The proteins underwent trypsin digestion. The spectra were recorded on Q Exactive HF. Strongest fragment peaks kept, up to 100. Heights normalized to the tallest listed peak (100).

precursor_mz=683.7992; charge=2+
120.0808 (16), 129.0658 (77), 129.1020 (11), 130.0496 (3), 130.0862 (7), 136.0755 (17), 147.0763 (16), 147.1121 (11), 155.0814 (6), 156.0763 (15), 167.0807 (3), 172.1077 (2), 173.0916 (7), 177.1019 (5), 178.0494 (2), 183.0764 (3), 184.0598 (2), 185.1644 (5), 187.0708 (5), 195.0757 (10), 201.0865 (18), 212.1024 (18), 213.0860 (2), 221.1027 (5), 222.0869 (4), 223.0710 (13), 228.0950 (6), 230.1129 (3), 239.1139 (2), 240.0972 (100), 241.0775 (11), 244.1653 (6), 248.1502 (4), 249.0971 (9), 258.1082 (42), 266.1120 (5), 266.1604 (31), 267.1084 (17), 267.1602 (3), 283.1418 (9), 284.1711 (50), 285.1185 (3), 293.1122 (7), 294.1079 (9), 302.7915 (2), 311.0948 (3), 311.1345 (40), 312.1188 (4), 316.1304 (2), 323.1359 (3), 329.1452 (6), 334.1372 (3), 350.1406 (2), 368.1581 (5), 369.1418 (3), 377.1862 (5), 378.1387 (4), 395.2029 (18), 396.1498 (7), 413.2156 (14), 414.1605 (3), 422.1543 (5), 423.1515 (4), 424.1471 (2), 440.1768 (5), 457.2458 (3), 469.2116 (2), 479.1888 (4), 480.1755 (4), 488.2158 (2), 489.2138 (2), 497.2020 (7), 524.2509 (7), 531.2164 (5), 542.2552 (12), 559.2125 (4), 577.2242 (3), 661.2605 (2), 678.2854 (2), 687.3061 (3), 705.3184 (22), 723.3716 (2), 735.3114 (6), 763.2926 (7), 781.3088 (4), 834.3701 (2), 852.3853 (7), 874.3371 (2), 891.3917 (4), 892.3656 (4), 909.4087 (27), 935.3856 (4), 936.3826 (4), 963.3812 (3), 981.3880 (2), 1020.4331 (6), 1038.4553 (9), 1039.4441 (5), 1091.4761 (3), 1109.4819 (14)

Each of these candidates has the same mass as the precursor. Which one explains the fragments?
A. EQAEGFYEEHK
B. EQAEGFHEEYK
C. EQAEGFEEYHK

Candidate A. Matched b and y ions per candidate: 11 for A, 8 for B and 9 for C.

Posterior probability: 0.99
Peaks accounted for: 120.0808: imm F, 129.1020: y(1)-H2O, 130.0862: y(1)-NH3, 136.0755: imm Y, 147.1121: y(1), 173.0916: int AE-CO, 183.0764: int AE-H2O, 187.0708: int EG, 201.0865: int AE, 230.1129: a(2), 239.1139: int EH-CO, 240.0972: b(2)-H2O, 249.0971: int EH-H2O, 258.1082: b(2), 266.1604: y(2)-H2O, 267.1084: int EH, 284.1711: y(2), 293.1122: int YE, 311.1345: b(3)-H2O, 312.1188: b(3)-NH3, 316.1304: int EGF-H2O, 329.1452: b(3), 334.1372: int EGF, 368.1581: int GFY, 378.1387: int EEH-H2O, 395.2029: y(3)-H2O, 396.1498: int EEH, 413.2156: y(3), 422.1543: int YEE, 440.1768: b(4)-H2O, 497.2020: b(5)-H2O, 524.2509: y(4)-H2O, 542.2552: y(4), 559.2125: int YEEH, 687.3061: y(5)-H2O, 705.3184: y(5), 834.3701: y(6)-H2O, 852.3853: y(6), 891.3917: y(7)-H2O, 909.4087: y(7), 1020.4331: y(8)-H2O, 1038.4553: y(8), 1091.4761: y(9)-H2O, 1109.4819: y(9)